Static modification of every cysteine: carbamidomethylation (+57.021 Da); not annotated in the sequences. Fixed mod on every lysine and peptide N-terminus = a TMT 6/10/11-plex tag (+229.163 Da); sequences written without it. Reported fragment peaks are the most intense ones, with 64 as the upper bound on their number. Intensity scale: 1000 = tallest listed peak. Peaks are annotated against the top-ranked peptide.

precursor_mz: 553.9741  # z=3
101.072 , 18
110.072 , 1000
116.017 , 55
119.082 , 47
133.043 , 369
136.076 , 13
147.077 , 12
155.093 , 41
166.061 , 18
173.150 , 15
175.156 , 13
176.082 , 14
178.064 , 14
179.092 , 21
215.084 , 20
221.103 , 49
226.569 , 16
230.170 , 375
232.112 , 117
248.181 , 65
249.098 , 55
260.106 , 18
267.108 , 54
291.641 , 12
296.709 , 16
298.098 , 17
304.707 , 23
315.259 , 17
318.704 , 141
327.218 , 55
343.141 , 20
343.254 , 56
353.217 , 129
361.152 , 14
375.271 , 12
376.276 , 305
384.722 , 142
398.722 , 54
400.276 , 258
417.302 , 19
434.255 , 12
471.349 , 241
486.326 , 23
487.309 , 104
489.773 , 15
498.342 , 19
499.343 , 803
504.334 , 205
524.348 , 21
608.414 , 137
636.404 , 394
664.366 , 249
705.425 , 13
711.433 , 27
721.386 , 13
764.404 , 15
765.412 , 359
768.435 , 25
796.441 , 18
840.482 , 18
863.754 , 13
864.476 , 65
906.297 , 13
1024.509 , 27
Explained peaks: y1 = 376.276 | y2 = 504.334 | y3 = 664.366 | y4 = 765.412 | y5 = 864.476 | y6 = 1024.509 | b1 = 343.254 | b2 = 400.276 | b3 = 499.343 | b4 = 636.404 | b4++ = 318.704 | b5 = 796.441 | b5++ = 398.722 | y2-H2O = 486.326 | y2-NH3 = 487.309 | b7-H2O++ = 489.773 | a1 = 315.259 | a3 = 471.349 | a5 = 768.435 | int CV-CO = 232.112 | int CV = 260.106 | int HC = 298.098 | int CVT-H2O = 343.141 | int CVT = 361.152 | imm Q = 101.072 | imm H = 110.072 | imm C(cam) = 133.043 | tag ion = 230.170
Peptide call: LGVHCVTCQK
ID confidence: secure
Chemical formula: C65[13C]8H124N18[15N]2O19S2
Bonds covered: 9 of 9
Neutral mass: 1658.900 Da
Order not shown by the fragments: none

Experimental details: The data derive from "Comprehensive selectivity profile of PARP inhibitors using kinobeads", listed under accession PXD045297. The sample under study is from Homo sapiens. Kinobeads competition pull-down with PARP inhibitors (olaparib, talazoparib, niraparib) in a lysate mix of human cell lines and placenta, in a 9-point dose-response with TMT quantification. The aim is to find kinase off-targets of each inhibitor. The sample: material: lysate mix of HEK293, K-562, HepG2 cells and placenta; method: kinobeads pull-down, TMT labelled. The digestion used trypsin.